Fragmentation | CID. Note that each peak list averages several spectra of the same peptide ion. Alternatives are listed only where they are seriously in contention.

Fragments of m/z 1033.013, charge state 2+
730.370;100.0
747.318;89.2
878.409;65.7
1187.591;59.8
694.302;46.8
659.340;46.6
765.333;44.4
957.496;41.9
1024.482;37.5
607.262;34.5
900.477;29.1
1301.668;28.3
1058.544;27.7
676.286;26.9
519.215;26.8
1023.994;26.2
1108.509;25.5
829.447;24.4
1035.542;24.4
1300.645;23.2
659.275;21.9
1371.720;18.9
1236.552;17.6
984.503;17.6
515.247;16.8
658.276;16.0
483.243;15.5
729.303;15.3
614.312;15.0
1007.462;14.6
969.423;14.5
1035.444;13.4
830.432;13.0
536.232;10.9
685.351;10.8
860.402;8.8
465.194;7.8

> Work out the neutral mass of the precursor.
The m/z less the proton mass (1.00728), all multiplied by 2, is 2064.011 Da.

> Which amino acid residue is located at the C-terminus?
That is arginine (R).

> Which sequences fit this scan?
TFESAASAIETGAVAAENVAR [0.99]

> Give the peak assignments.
{"730.370": "y7", "747.318": "b8-H2O", "878.409": "b9", "1187.591": "y12", "694.302": "b7", "659.340": "y6", "765.333": "b8", "957.496": "y10", "1024.482": "precursor-NH3++", "607.262": "b6", "900.477": "y9", "1301.668": "y13 13C", "1058.544": "y11", "676.286": "b7-H2O", "1023.994": "precursor-H2O++", "1108.509": "b11", "829.447": "y8", "1300.645": "y13", "1371.720": "y14", "1236.552": "b13", "1007.462": "b10", "536.232": "b5", "860.402": "b9-H2O", "465.194": "b4"}

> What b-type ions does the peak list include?
b4, b5, b6, b7, b8, b9, b10, b11 and b13.

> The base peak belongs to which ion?
The annotation at m/z 730.370 is y7, which stands for the last 7 residues (AAENVAR), charge 1+.